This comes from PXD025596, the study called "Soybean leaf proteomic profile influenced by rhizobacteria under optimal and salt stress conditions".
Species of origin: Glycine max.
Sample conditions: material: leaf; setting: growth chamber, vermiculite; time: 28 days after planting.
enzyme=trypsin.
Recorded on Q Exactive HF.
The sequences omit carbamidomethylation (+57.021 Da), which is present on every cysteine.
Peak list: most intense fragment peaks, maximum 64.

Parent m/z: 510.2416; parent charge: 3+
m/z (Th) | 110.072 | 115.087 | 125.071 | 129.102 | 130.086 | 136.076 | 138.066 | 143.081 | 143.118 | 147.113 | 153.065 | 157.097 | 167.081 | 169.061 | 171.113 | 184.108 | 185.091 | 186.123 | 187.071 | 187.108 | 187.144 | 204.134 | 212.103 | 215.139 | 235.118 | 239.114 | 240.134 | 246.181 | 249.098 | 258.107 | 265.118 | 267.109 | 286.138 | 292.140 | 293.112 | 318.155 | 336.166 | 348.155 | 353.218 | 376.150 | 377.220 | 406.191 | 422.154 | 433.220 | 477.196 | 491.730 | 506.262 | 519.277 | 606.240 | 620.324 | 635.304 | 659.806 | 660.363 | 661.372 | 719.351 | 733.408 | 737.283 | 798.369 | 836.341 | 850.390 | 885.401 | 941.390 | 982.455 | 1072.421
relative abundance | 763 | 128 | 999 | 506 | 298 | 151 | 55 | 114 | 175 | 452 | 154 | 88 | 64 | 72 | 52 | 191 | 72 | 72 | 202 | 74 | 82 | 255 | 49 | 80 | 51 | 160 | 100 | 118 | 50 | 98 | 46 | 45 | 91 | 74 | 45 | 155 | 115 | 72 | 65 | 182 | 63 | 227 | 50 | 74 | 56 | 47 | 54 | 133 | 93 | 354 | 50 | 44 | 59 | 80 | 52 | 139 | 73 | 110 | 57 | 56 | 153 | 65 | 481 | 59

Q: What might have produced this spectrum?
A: NPPTHPSYEEMVK (prob. 0.99)

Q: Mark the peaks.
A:
110.072	imm(H)
129.102	y1-18
130.086	y1-17
136.076	imm(Y)
147.113	y1
184.108	a2
212.103	b2
246.181	y2
318.155	y5^2+
336.166	internal PTH
348.155	internal PSY
377.220	y3
422.154	internal YEE
433.220	internal PPTH
477.196	internal PSYE
491.730	y8^2+
506.262	y4
606.240	internal PSYEE
635.304	y5
737.283	internal PSYEEM
798.369	y6
885.401	y7
982.455	y8

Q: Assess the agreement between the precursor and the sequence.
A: The error is +0.1 ppm relative to the theoretical m/z of 510.2415.